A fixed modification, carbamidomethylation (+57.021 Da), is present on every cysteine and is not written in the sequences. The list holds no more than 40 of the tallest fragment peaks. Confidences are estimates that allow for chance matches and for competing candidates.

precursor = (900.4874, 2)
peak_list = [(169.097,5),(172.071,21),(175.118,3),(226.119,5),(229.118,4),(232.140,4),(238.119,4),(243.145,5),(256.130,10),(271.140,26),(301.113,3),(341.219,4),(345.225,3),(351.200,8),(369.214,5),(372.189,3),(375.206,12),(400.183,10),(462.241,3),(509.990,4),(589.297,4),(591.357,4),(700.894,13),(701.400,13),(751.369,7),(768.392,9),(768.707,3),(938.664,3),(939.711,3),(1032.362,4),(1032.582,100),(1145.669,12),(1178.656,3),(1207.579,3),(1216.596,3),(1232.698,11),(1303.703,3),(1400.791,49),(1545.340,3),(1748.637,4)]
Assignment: GNVEPASLPSASVFVLGR (prob. 99%)
Monoisotopic mass: 1798.9577 Da
Precursor error: +1.4 ppm
Matched intensity: 82%
Backbone bonds with an ion: 10 of 17
Protein match: Nuclear pore complex protein Nup153 (NUP153, P49790)
Residues the ladder does not order: G1-N2, P5-A6, P9-V13, F14-V15
Peaks accounted for:
169.097  int PA
172.071  b2
175.118  y1
229.118  int VE
232.140  y2
238.119  int PAS-H2O
243.145  a3
256.130  int PAS
271.140  b3
345.225  y3
369.214  int PASL
372.189  a4
400.183  b4
589.297  int PSASVF
591.357  y5
700.894  y14²⁺
701.400  y14²⁺ isotope
751.369  b8-NH3
768.392  b8
1032.582  y10
1145.669  y11
1232.698  y12
1400.791  y14

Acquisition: Sample source (organism): Homo sapiens. Fragmented by HCD.